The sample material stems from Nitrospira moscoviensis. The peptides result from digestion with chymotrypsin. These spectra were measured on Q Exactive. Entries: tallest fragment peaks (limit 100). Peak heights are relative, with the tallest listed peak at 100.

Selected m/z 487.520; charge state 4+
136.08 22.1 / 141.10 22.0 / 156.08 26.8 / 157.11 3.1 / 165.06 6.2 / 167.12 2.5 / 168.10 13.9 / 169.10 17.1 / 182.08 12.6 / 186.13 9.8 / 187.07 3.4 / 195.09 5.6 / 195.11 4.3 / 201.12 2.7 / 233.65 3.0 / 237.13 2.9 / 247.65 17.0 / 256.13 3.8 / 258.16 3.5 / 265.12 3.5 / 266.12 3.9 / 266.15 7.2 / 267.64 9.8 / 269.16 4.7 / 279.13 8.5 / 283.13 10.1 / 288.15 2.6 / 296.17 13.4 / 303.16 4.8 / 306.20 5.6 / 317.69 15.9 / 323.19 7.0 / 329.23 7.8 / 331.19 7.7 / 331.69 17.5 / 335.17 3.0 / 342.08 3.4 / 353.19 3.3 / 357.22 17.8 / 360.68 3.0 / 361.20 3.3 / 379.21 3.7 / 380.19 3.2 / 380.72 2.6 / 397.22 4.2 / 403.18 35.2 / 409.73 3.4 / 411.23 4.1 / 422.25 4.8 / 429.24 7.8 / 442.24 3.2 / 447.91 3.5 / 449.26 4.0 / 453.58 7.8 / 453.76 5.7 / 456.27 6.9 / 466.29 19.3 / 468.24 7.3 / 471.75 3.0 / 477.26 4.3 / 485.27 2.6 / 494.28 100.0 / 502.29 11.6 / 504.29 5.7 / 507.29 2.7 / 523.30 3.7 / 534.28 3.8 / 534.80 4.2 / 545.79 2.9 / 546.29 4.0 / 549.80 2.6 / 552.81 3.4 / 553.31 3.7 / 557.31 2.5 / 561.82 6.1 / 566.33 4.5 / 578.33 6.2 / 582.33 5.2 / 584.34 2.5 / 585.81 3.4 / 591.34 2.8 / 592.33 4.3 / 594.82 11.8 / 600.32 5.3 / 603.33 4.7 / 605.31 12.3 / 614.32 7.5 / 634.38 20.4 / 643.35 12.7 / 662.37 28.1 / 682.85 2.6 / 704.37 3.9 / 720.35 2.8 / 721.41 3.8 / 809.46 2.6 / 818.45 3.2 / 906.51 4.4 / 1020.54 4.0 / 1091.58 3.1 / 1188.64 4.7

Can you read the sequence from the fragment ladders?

A neutral mass of 1946.051 Da follows from the precursor at m/z 487.520 with charge 4+.

The y-ion series, read from the C-terminus, with a start of 19.018 (water plus a proton):
y1 182.08: +163.06 = Y
y2 283.13: +101.05 = T
y3 411.23: +128.10 = K
y4 468.24: +57.01 = G
y5 605.31: +137.07 = H
y6 704.37: +99.06 = V
y(n) 1020.54: +316.17 = a stretch of undetermined residues
y(n) 1091.58: +71.04 = A
y(n) 1188.64: +97.06 = P
Gap from the last y ion to MH+: 758.42 = a stretch of undetermined residues

b ladder, starting at 1.007 for a proton, read from the N-terminus:
b2 258.16: +257.15 = a gap consistent with E + K, or R + T
b3 357.22: +99.06 = V
b4 494.28: +137.06 = H
b5 591.34: +97.06 = P
b6 662.37: +71.03 = A

The complement of y 1188.64 lies 97.06 from b 662.37: P

Partial sequence: (257.15 Da)VHPAPPA(316.17 Da)VHGKTY.

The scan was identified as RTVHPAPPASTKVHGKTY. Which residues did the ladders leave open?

RT weighs 257.149, for the gap of 257.15.
STK weighs 316.175, for the gap of 316.17.
Its calculated mass is 1946.049 Da, and the precursor gives 1946.051.

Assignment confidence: almost certain
Assignments: 182.08 y(1); 283.13 y(2); 411.23 y(3); 468.24 y(4); 605.31 y(5); 303.16 y(5)++; 704.37 y(6); 1020.54 y(9); 1091.58 y(10); 546.29 y(10)++; 1188.64 y(11); 594.82 y(11)++; 643.35 y(12)++; 429.24 y(12)+++; 258.16 b(2); 357.22 b(3); 494.28 b(4); 247.65 b(4)++; 591.34 b(5); 296.17 b(5)++; 662.37 b(6); 331.69 b(6)++; 265.12 y(2)-H2O; 477.26 b(4)-NH3; 329.23 a(3); 466.29 a(4); 634.38 a(6); 141.10 int. PA-CO; 167.12 int. PP-CO; 169.10 int. PA; 186.13 int. GK; 195.09 int. HG; 195.11 int. PP; 201.12 int. TV; 237.13 int. VH; 256.13 int. PAS; 266.15 int. PAP; 323.19 int. HGK; 485.27 int. PASTK; 582.33 int. PPASTK; 136.08 Y immonium